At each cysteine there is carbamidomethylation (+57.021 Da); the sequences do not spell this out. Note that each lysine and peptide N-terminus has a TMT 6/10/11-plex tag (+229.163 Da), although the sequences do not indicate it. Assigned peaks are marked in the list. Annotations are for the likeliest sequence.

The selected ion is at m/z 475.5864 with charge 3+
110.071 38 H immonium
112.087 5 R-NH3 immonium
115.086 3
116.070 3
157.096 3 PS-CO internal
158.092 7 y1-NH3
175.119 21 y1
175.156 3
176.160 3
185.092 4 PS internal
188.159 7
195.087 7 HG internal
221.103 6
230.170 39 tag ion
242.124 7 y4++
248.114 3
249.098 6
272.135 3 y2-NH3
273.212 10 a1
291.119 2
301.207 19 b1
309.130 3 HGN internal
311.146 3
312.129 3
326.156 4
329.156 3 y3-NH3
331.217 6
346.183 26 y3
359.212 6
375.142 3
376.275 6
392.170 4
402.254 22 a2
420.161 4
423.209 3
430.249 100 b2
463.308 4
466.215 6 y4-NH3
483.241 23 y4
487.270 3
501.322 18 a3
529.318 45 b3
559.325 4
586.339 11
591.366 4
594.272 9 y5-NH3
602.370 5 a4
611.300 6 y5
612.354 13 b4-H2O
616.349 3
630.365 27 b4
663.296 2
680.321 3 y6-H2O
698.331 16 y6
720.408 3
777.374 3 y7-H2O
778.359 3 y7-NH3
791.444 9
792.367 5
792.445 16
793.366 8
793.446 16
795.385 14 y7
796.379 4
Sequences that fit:
- AEVTPSQHGNR: high, 99%
Chemical formula: C56[13C]4H98N19[15N]O20; Calculated mass: 1423.7371 Da; Intensity explained: 75%; Bonds covered: 9 of 10; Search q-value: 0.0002; Source protein: Kelch-like ECH-associated protein 1 (KEAP1, Q14145); Protein's organism: Homo sapiens; Residues the ladder does not order: G9-N10

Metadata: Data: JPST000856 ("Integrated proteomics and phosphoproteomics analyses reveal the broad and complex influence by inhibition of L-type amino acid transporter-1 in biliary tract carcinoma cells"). The sample comes from Homo sapiens. Proteolysis: trypsin. Instrument = Q Exactive.